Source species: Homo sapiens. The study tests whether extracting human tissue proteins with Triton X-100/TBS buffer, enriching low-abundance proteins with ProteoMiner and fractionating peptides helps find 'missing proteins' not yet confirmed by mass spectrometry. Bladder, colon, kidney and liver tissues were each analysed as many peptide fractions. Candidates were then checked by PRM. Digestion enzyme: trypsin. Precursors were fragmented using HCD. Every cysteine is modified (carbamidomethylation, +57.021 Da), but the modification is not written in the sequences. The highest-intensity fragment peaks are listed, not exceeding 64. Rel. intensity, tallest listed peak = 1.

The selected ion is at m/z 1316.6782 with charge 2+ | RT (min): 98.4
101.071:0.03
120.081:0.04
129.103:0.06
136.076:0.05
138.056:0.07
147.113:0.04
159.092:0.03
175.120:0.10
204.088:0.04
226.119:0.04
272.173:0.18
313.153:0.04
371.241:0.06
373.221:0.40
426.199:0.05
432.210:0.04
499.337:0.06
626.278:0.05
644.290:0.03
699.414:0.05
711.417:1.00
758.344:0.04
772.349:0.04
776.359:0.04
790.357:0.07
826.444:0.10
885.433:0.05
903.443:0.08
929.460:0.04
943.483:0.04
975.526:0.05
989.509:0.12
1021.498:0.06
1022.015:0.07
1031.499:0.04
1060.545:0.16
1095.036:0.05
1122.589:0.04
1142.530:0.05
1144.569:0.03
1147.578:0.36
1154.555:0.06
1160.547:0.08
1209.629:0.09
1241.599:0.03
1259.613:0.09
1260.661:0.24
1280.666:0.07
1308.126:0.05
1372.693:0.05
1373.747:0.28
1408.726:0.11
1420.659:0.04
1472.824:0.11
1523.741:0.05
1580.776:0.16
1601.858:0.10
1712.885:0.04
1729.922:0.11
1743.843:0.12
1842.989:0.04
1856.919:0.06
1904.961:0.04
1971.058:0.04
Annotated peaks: 175.120 is y1+, 373.221 is y3+, 711.417 is y6+, 826.444 is y7+, 989.509 is y8+, 1060.545 is y9+, 1147.578 is y10+, 1260.661 is y11+, 1373.747 is y12+, 1472.824 is y13+, 1601.858 is y14+, 1729.922 is y15+, 1842.989 is y16+, 1971.058 is y17+, 432.210 is b5+, 790.357 is b8+, 903.443 is b9+, 1031.499 is b10+, 1160.547 is b11+, 1259.613 is b12+, 1372.693 is b13+, 1712.885 is y15-NH3+, 313.153 is b4-H2O+, 644.290 is b7-H2O+, 772.349 is b8-H2O+, 885.433 is b9-H2O+, 1142.530 is b11-H2O+, 1241.599 is b12-H2O+, 226.119 is int(PQ), 101.071 is immonium Q, 136.076 is immonium Y
Putative peptide: SGSVTTEQLQEVLLSAYDPQIPTR (0.99)
Modified residues: none | Error: +1.0 ppm | Share of listed intensity explained: 66% | Cleavages seen: 15 of 23 | Species: Homo sapiens | Neutral mass: 2631.342 Da